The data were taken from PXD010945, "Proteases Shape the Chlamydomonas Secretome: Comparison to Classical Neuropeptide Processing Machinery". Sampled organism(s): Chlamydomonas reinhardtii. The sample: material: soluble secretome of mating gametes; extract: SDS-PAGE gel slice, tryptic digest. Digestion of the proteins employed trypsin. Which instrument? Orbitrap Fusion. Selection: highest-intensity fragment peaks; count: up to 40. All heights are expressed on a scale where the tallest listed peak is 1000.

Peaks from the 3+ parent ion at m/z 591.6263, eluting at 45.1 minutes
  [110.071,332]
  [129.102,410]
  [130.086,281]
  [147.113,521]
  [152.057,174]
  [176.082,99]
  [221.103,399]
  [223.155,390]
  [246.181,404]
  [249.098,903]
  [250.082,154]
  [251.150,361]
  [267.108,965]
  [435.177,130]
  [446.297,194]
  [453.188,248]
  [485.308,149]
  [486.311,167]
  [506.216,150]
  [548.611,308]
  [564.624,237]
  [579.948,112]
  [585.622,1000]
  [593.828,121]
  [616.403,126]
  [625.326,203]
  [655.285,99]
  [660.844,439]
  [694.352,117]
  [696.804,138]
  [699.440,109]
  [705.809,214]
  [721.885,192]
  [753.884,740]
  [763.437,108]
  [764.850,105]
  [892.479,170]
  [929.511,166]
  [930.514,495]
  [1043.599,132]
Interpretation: EHWANDKEM[Oxidation]AVTVVK - confident, 99%
Modifications: oxidation on M9
Theoretical neutral mass: 1771.8563 Da
Precursor error: +0.4 ppm
Intensity explained: 70%
Source protein: Eukaryotic translation initiation factor 5A (CHLRE_02g097400v5, A8I297)
Protein positions: 133-147
Order not fixed by the main ion series: N5-K7, A10-V11, T12-V13
Labelled peaks: imm(H) (110.071); y1-H2O (129.102); y1-NH3 (130.086); y1 (147.113); y2 (246.181); b2-H2O (249.098); b2 (267.108); b3-H2O (435.177); y4 (446.297); b3 (453.188); b4-H2O (506.216); y14^3+ (548.611); parent-H2O^3+ (585.622); y6 (616.403); y11^2+ (625.326); b11-H2O^2+ (655.285); y12^2+ (660.844); y7-CH4SO (699.440); b12-H2O^2+ (705.809); y13-CH4SO^2+ (721.885); y13^2+ (753.884); y7 (763.437); y8 (892.479)